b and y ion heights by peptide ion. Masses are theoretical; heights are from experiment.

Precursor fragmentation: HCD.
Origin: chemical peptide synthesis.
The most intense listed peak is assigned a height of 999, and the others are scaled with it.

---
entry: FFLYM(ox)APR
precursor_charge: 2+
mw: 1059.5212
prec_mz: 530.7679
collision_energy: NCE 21
mass_to_charge: [272.172, 295.144, 343.209, 383.699, 408.228, 457.234, 490.244, 653.308, 718.327, 766.392, 913.460]
ab: [260, 609, 80, 200, 160, 90, 150, 519, 30, 999, 90]
annotation: ["y2", "b2", "y3", "y6++", "b3", "y7++", "y4", "y5", "b5", "y6", "y7"]

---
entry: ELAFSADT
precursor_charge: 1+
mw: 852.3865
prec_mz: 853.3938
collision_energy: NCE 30
mass_to_charge: [120.066, 235.092, 243.134, 314.171, 393.162, 461.239, 540.230, 548.271]
ab: [50, 110, 659, 999, 130, 90, 130, 90]
annotation: ["y1", "y2", "b2", "b3", "y4", "b4", "y5", "b5"]

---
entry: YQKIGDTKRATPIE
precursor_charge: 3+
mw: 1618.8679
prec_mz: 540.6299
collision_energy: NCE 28
mass_to_charge: [148.060, 261.145, 292.129, 353.182, 358.197, 420.224, 458.267, 533.308, 544.291, 581.322, 590.330, 600.833, 631.846, 664.880, 680.373, 686.383, 705.357, 728.910, 736.915, 1087.574]
ab: [719, 30, 260, 20, 110, 40, 460, 70, 70, 20, 20, 160, 240, 649, 100, 10, 240, 120, 999, 20]
annotation: ["y1", "y2", "b2", "b6++", "y3", "b3", "y8++", "b4", "y10++", "b10++", "b5", "y11++", "b11++", "y12++", "b12++", "y6", "b6", "y13++", "b13++", "y10"]

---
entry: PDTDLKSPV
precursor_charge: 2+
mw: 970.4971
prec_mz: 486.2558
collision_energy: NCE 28
mass_to_charge: [118.086, 213.087, 215.139, 302.171, 314.135, 379.190, 427.716, 429.162, 430.266, 542.246, 543.350, 658.377, 670.341, 757.373, 759.425, 874.452]
ab: [20, 420, 999, 320, 100, 30, 200, 300, 110, 200, 110, 70, 160, 290, 200, 200]
annotation: ["y1", "b2", "y2", "y3", "b3", "b7++", "b8++", "b4", "y4", "b5", "y5", "y6", "b6", "b7", "y7", "y8"]